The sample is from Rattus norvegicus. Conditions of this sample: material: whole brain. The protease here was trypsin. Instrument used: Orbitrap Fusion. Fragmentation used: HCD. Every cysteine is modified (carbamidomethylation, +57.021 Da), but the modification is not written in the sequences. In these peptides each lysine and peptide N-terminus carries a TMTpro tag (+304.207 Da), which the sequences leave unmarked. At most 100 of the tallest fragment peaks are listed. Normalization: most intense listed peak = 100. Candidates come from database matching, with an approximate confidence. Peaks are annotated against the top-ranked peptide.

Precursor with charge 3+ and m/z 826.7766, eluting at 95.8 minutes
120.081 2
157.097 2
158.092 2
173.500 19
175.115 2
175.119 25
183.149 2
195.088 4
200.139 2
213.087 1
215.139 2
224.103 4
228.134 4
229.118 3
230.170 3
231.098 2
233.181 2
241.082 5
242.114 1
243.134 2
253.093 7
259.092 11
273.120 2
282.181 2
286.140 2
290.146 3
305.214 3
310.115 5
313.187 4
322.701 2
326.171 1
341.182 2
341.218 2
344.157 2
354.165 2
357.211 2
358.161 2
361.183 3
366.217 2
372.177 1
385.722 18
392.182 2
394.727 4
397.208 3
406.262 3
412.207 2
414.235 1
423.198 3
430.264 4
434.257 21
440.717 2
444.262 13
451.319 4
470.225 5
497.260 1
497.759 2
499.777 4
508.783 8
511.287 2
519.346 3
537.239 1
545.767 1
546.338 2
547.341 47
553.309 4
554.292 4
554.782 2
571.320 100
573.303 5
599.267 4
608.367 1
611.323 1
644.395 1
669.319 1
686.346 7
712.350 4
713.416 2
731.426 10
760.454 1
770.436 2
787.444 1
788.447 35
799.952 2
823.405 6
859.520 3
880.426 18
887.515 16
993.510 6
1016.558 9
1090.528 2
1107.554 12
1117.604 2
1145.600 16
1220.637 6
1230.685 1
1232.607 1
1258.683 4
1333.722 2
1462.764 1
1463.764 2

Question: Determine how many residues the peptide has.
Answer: Its length is 20 residues.

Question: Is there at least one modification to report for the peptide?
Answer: No.

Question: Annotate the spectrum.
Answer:
| m/z | ion |
|---|---|
| 175.119 | y1 |
| 290.146 | y2 |
| 361.183 | y3 |
| 571.320 | y5 |
| 686.346 | y6 |
| 823.405 | y7 |
| 412.207 | y7^2+ |
| 880.426 | y8 |
| 440.717 | y8^2+ |
| 993.510 | y9 |
| 497.260 | y9^2+ |
| 1107.554 | y10 |
| 1220.637 | y11 |
| 1333.722 | y12 |
| 1462.764 | y13 |
| 434.257 | b1 |
| 547.341 | b2 |
| 644.395 | b3 |
| 731.426 | b4 |
| 788.447 | b5 |
| 887.515 | b6 |
| 1016.558 | b7 |
| 1145.600 | b8 |
| 1258.683 | b9 |
| 158.092 | y1-NH3 |
| 273.120 | y2-NH3 |
| 344.157 | y3-NH3 |
| 553.309 | y5-H2O |
| 554.292 | y5-NH3 |
| 669.319 | y6-NH3 |
| 1090.528 | y10-NH3 |
| 545.767 | y10-NH3^2+ |
| 713.416 | b4-H2O |
| 770.436 | b5-H2O |
| 406.262 | a1 |
| 519.346 | a2 |
| 760.454 | a5 |
| 859.520 | a6 |
| 1117.604 | a8 |
| 1230.685 | a9 |
| 157.097 | internal-GV |
| 195.088 | internal-GH |
| 200.139 | internal-LN-CO |
| 213.087 | internal-DP |
| 215.139 | internal-EL-CO |
| 224.103 | internal-PSG-H2O |
| 228.134 | internal-LN |
| 229.118 | internal-VE |
| 231.098 | internal-EE-CO |
| 241.082 | internal-EE-H2O |
| 242.114 | internal-PSG |
| 243.134 | internal-EL |
| 253.093 | internal-HD |
| 259.092 | internal-EE |
| 282.181 | internal-PLA |
| 286.140 | internal-GVE |
| 310.115 | internal-GHD |
| 326.171 | internal-DPL |
| 341.182 | internal-PSGV |
| 341.218 | internal-LLN |
| 354.165 | internal-EEL-H2O |
| 358.161 | internal-VEE |
| 372.177 | internal-EEL |
| 397.208 | internal-DPLA |
| 423.198 | internal-LGHD |
| 470.225 | internal-PSGVE |
| 599.267 | internal-PSGVEE |
| 305.214 | intact tag |
| 497.759 | y9^2+ 13C |
| 1463.764 | y13 13C |

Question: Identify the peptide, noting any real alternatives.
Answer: ELPSGVEELLNLGHDPLADR (confidence 0.99)

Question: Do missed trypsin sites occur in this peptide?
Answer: There are none.

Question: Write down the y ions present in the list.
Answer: y1, y2, y3, y5, y6, y7, y8, y9, y10, y11, y12 and y13.

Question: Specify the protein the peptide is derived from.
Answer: Major vault protein (Mvp, Q62667), residues 418 to 437.